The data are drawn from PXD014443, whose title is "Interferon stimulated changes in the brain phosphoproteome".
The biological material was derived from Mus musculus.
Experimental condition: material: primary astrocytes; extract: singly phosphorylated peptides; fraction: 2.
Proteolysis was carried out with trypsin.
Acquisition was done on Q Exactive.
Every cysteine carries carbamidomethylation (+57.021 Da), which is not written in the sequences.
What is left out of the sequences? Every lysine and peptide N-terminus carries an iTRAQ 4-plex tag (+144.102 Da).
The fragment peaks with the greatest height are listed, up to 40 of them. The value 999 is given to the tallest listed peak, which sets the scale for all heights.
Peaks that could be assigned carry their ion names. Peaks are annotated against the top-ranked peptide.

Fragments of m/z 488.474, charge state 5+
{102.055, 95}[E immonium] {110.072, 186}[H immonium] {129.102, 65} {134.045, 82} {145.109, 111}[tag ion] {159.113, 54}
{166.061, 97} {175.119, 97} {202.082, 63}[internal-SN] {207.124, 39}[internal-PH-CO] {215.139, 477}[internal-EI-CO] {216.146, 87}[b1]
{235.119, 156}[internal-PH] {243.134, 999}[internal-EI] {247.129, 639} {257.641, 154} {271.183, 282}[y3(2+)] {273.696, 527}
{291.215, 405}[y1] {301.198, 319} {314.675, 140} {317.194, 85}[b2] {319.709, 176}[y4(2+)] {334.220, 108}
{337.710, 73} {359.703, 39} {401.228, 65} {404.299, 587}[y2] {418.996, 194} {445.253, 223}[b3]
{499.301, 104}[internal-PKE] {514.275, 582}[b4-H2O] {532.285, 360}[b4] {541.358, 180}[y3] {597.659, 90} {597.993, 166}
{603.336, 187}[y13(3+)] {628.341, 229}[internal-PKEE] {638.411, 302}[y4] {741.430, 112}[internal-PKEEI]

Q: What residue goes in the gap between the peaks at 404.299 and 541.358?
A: The interval measures 137.059 and matches histidine (H), residue mass 137.059.

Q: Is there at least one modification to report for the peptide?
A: None.

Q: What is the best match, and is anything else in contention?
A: ATQSVPKEEISNNNPHLK
Confidence: confident, 99%

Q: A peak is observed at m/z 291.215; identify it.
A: m/z 291.215 is due to y1, that is, the last residue (K), charge 1+.